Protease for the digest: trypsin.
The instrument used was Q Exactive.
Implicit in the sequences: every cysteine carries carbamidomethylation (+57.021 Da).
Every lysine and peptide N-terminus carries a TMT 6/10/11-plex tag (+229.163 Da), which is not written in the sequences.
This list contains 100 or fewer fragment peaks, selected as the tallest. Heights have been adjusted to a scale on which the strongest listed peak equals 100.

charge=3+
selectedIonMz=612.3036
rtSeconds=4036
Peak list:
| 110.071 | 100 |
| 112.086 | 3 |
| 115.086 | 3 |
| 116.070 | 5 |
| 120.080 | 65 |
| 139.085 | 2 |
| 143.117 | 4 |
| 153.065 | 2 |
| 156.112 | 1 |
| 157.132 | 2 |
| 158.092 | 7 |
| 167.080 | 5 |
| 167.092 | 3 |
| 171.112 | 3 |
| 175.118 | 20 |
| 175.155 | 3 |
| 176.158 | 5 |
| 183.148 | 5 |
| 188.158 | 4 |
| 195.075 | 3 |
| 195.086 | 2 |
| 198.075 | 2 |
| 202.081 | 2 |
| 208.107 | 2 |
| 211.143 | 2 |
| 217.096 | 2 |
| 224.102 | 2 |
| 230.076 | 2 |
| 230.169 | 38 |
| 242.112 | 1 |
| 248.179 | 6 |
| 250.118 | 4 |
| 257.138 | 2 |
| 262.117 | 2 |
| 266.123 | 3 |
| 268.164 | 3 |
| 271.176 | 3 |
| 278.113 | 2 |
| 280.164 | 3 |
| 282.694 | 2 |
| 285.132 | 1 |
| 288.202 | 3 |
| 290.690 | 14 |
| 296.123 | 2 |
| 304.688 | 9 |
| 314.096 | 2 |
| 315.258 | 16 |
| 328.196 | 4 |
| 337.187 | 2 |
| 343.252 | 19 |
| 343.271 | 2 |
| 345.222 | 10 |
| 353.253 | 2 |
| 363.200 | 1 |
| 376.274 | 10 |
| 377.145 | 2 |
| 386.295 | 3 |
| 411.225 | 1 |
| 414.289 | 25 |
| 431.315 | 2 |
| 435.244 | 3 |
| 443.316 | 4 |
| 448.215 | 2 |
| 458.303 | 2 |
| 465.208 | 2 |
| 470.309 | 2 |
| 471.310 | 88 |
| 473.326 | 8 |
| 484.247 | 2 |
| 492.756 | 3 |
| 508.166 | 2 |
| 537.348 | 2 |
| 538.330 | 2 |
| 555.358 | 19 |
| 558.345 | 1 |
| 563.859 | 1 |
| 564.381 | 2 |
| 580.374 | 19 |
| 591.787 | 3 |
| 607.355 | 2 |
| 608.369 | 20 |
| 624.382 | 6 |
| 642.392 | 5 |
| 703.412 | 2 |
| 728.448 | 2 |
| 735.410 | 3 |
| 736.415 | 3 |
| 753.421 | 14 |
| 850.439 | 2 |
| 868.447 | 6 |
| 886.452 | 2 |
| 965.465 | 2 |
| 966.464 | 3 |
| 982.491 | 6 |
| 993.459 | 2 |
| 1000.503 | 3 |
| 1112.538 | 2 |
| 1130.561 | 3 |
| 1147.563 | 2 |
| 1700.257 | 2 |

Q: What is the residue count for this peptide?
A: Number of residues: 14.

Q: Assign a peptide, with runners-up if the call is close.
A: IAGHFNDES[Phospho]PLGLR
Estimated confidence: firm
Other possibilities: none in contention

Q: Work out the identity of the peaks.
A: y1 175.118, y2 288.202, y3 345.222, y4 458.303, y5 555.358, b1 343.252, b2 414.289, b3 471.310, b4 608.369, b4²⁺ 304.688, b6²⁺ 435.244, b7²⁺ 492.756, y1-NH3 158.092, y2-NH3 271.176, y3-NH3 328.196, y5-NH3 538.330, y6-H3PO4 624.382, y7-H3PO4 753.421, y8-H3PO4 868.447, y9-H3PO4 982.491, b7-NH3²⁺ 484.247, b9-H3PO4²⁺ 591.787, a1 315.258, a2 386.295, a3 443.316, a4 580.374, LG-CO internal 143.117, GH-CO internal 167.092, LG internal 171.112, PL-CO internal 183.148, GH internal 195.086, ND-CO internal 202.081, PL internal 211.143, ND internal 230.076, HF-CO internal 257.138, FN internal 262.117, AGH internal 266.123, PLG internal 268.164, HF internal 285.132, FND internal 377.145, immonium H 110.071, immonium R-NH3 112.086, immonium F 120.080, cleaved tag 230.169